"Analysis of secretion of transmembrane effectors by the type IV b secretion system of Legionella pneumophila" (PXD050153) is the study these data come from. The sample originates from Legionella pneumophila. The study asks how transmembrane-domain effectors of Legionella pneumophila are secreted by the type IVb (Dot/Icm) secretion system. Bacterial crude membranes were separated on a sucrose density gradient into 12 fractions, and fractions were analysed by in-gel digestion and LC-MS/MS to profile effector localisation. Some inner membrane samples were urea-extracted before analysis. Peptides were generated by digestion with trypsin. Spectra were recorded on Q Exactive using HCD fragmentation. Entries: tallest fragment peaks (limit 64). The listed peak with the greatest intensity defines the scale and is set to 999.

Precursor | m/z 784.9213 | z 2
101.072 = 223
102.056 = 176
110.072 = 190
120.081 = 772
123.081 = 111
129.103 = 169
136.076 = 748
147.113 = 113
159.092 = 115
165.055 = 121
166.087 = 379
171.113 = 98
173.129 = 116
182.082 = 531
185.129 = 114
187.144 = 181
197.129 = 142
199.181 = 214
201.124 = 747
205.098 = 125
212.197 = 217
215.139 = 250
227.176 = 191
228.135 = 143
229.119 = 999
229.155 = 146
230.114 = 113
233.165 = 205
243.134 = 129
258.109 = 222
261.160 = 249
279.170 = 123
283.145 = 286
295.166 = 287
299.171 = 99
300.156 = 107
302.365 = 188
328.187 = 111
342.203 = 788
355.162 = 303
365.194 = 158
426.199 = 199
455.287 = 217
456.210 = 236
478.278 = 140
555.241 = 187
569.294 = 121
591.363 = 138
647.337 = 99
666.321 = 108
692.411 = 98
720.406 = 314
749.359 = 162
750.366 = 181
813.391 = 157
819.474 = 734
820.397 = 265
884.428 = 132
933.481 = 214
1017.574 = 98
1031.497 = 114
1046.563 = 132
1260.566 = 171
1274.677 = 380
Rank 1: DILIAGHVPTQELY
Est. probability: 99%
Calculated monoisotopic mass: 1567.8246 Da
Matched intensity: 56%
Cleavage: one end was not made by the enzyme
Assigned peaks: {"b2": 229.119, "b3": 342.203, "imm Y": 136.076, "a2": 201.124, "b8": 819.474, "y1": 182.082, "b12": 1274.677, "b7": 720.406, "y2": 295.166, "EL-CO internal": 215.139, "PTQE internal": 456.210, "imm Q": 101.072, "QE internal": 258.109, "b4": 455.287, "IL-CO internal": 199.181, "IL internal": 227.176, "imm H": 110.072, "y6": 750.366, "imm E": 102.056, "AGHV internal": 365.194, "VP internal": 197.129, "EL internal": 243.134, "PTQEL internal": 569.294, "IA internal": 185.129, "TQ internal": 230.114, "a7": 692.411, "b10": 1017.574}